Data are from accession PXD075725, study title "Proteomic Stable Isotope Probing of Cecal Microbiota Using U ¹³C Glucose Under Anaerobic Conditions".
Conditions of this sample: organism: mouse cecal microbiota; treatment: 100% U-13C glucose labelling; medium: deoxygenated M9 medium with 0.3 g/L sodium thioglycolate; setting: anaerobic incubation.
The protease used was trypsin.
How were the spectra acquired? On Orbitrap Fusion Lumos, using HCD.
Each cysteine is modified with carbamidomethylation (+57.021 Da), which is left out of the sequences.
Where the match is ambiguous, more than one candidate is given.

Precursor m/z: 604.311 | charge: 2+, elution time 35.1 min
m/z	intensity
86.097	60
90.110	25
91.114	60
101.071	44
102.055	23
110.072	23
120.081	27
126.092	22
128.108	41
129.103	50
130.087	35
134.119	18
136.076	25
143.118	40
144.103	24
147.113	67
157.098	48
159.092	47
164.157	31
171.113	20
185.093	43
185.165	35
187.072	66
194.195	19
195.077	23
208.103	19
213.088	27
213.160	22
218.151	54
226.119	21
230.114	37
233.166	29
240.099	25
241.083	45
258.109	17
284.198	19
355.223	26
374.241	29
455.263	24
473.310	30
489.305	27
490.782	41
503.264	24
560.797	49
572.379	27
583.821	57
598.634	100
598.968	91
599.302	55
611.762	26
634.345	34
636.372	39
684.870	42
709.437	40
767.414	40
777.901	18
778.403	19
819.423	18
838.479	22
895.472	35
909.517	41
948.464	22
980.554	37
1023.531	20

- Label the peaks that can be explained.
  86.097 → Imm-L/I
101.071 → Imm-Q
120.081 → Imm-F
129.103 → y1-H2O
130.087 → y1-NH3
147.113 → y1
157.098 → a2
185.093 → b2
489.305 → y5
503.264 → y9-H2O 2+
560.797 → y10 2+
636.372 → y6
767.414 → y7
895.472 → y8
1023.531 → y9

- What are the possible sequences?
  * SPQQMFGAITK: 99%
Further peaks fit a co-eluting peptide: QEGETTWAAEHVVGVAK, charge 3, m/z 604.64; its peaks: y2 218.151, b2 258.109, y4 374.241, y5 473.310, y6 572.379, y7 709.437, y8 838.479, y9 909.517, y10 980.554